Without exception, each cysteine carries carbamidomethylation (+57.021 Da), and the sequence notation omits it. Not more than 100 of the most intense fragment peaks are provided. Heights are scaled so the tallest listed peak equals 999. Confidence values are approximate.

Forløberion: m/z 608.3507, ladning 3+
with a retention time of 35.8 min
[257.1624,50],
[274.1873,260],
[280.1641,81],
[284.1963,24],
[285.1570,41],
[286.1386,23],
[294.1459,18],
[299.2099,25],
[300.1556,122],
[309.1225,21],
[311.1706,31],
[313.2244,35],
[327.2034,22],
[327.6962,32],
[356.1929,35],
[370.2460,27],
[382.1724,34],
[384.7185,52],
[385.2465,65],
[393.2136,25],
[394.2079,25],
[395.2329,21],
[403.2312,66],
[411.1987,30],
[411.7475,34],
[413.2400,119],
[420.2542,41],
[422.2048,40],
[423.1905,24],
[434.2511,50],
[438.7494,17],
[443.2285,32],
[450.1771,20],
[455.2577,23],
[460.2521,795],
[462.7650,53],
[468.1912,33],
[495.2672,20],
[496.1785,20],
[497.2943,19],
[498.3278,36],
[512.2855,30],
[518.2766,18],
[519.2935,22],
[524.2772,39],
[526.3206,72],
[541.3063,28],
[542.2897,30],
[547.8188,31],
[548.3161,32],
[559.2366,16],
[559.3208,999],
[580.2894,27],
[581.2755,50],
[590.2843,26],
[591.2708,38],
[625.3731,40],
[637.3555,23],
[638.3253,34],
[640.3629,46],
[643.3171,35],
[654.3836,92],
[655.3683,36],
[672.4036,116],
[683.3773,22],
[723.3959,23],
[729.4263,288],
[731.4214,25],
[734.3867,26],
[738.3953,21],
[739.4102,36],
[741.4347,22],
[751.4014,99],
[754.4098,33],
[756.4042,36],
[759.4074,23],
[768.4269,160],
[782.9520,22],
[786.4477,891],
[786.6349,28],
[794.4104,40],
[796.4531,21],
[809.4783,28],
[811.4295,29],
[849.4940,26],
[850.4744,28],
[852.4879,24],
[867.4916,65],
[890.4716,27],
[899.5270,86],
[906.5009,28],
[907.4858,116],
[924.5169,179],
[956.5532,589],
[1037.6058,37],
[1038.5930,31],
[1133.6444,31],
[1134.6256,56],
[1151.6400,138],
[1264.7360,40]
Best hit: LEGLLQNVGLGGIVGEVR
Assignment confidence: 0.99
Mods: none
Theoretical neutral mass: 1822.0312 Da
Precursor mass error: -0.5 ppm
Explained intensity: 78%
Observed mass: 1822.030 Da
Assigned peaks: 559.3208 [y5], 786.4477 [y8], 460.2521 [y4], 956.5532 [y10], 729.4263 [y7], 274.1873 [y2], 924.5169 [b9], 768.4269 [b7], 1151.6400 [b12], 300.1556 [b3], 413.2400 [b4], 672.4036 [y6], 907.4858 [b9-NH3], 751.4014 [b7-NH3], 654.3836 [b6], 899.5270 [y9], 280.1641 [y5++], 526.3206 [b5], 403.2312 [y3], 385.2465 [a4], 867.4916 [b8], 1134.6256 [b12-NH3], 384.7185 [y8-H2O++], 257.1624 [y2-NH3], 640.3629 [y13-H2O++], 285.1570 [internal-GLGG], 1264.7360 [b13], 1037.6058 [b10], 498.3278 [a5], 356.1929 [internal-LQN], 443.2285 [y4-NH3], 1038.5930 [y11-NH3], 542.2897 [y5-NH3], 850.4744 [b8-NH3], 541.3063 [y5-H2O], 906.5009 [b9-H2O], 284.1963 [internal-GLL], 637.3555 [b6-NH3], 286.1386 [internal-VGE], 327.2034 [internal-VGLG], 395.2329 [b4-H2O]

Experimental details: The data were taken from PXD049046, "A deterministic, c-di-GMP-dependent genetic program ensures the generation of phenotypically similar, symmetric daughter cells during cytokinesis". Organism(s): Myxococcus xanthus. Cells with biotin 100 µM and cephalexin 35 µg/ml for 4 h; RIPA lysis, streptavidin bead enrichment, on-bead trypsin digest, C18 desalting; nanoLC C18 40 min gradient, Orbitrap Exploris 480, data-dependent acquisition. The proteins had been digested by trypsin. Instrument: Orbitrap Exploris 480 (fragmentation by HCD).